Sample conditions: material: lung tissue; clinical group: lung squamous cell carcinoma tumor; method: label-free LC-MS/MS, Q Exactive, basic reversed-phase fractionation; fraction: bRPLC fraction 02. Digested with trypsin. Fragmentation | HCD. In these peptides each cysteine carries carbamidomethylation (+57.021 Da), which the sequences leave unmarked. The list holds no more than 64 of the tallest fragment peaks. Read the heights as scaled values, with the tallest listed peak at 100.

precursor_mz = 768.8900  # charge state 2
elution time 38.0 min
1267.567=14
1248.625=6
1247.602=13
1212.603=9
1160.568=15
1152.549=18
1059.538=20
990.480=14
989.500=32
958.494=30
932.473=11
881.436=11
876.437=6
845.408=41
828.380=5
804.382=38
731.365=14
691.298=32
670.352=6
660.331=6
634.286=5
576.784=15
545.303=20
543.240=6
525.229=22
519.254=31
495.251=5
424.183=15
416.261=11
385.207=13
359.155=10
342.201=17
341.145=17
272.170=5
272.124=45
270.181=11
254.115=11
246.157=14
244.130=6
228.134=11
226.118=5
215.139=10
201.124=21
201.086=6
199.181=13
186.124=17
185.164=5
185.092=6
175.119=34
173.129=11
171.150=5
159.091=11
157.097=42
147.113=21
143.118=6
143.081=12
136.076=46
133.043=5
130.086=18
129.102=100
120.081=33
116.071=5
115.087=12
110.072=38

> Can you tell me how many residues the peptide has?
Peptide length = 13 residues.

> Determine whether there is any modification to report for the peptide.
Yes, this peptide has carbamylation on the N-terminus.

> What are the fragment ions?
129.10 = a1, 136.08 = imm Y, 157.10 = b1, 175.12 = y1, 186.12 = int. GK, 270.18 = b2, 385.21 = b3, 495.25 = y9++, 519.25 = y4, 576.78 = y10++, 634.29 = y5, 691.30 = y6, 804.38 = y7, 932.47 = y8, 989.50 = y9, 1152.55 = y10, 1267.57 = y11

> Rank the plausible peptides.
[Carbamyl]-LIDYGKLGDTNER
P(correct): 99%